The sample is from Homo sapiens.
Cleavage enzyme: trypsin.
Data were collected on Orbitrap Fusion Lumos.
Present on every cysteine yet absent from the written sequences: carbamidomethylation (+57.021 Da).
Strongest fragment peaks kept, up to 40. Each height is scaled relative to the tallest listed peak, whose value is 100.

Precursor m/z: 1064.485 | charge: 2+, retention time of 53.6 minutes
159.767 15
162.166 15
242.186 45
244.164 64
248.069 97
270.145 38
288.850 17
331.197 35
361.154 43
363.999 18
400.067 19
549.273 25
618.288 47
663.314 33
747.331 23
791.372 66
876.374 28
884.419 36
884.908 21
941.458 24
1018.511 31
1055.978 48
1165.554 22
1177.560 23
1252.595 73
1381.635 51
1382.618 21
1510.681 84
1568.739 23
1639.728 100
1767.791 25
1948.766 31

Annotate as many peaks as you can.
244.164 y2 +PK
331.197 y3 +S
549.273 y5 +SM
663.314 y6 +N
791.372 y7 +Q
1018.511 y9 +NI
1165.554 y10 +F
1252.595 y11 +S
1381.635 y12 +E
1510.681 y13 +E
1639.728 y14 +E
1767.791 y15 +K
884.419 y15++
248.069 b2 +SC
361.154 b3 +L
618.288 b5 +KE
747.331 b6 +E
876.374 b7 +E
1055.978 parent-NH3++
242.186 internal-LK

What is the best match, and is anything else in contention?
{"SCLKEEESFNIQNSMSPK": "firm"}

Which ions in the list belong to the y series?
y2, y3, y5, y6, y7, y9, y10, y11, y12, y13, y14 and y15.

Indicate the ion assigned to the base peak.
m/z 1639.728, ion y14, the last 14 residues (EEESFNIQNSMSPK), charge 1+.

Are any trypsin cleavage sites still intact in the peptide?
1 found, after K4.